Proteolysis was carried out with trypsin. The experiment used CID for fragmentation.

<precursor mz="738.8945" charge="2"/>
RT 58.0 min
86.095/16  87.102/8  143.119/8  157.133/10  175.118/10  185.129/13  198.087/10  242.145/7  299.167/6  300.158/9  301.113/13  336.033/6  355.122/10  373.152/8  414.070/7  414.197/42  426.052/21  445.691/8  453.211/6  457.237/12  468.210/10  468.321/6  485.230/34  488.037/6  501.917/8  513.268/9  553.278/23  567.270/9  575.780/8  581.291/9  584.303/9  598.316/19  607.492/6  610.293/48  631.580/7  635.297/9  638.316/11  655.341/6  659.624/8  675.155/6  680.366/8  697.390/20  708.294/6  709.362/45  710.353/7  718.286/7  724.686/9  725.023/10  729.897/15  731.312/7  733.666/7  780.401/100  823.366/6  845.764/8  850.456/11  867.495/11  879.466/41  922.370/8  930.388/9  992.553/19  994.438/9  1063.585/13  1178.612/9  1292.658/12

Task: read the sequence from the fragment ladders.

The neutral mass of the precursor (m/z 738.8945, 2+) is 1475.774 Da.

y ladder (C-terminus first), start = water + proton (19.018):
y1 175.118: +156.100 = R
y ion 553.278: +378.160 = unidentified residues
y ion 610.293: +57.015 = G
y ion 709.362: +99.069 = V
y ion 780.401: +71.039 = A
y ion 879.466: +99.065 = V
y ion 992.553: +113.087 = L/I
y ion 1063.585: +71.032 = A
y ion 1178.612: +115.027 = D
y ion 1292.658: +114.046 = N
Delta (MH+ - last y): 184.12 = maybe A + L/I; order not shown

b ions: N-terminus first, starting mass one proton (1.007):
b2 185.129: +184.122 = maybe A + L/I; order not shown
b3 299.167: +114.038 = N
b4 414.197: +115.030 = D
b5 485.230: +71.033 = A
b6 598.316: +113.086 = L/I
b7 697.390: +99.074 = V
b9 867.495: +170.105 = maybe A + V, or G + L/I; order not shown

So far the sequence reads [184.122]NDALVAVG[378.160]R, with masses in place of the unread parts. Each L may be isoleucine.

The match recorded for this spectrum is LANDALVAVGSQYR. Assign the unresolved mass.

LA accounts for the 184.122 gap (calc. 184.121).
SQY accounts for the 378.160 gap (calc. 378.154).
The peptide's calculated mass is 1475.773 Da.

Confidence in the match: high
Fragment ions: imm. L/I = 86.095, a2 = 157.133, y1 = 175.118, b2 = 185.129, b3 = 299.167, internal AND = 301.113, b4 = 414.197, a5 = 457.237, b5-NH3 = 468.210, b5 = 485.230, y4 = 553.278, b6-NH3 = 581.291, b6 = 598.316, y5 = 610.293, y12-NH3(2+) = 638.316, b7-NH3 = 680.366, b7 = 697.390, y6 = 709.362, p-H2O(2+) = 729.897, y7 = 780.401, b9-NH3 = 850.456, b9 = 867.495, y8 = 879.466, y9 = 992.553, y10 = 1063.585, y11 = 1178.612, y12 = 1292.658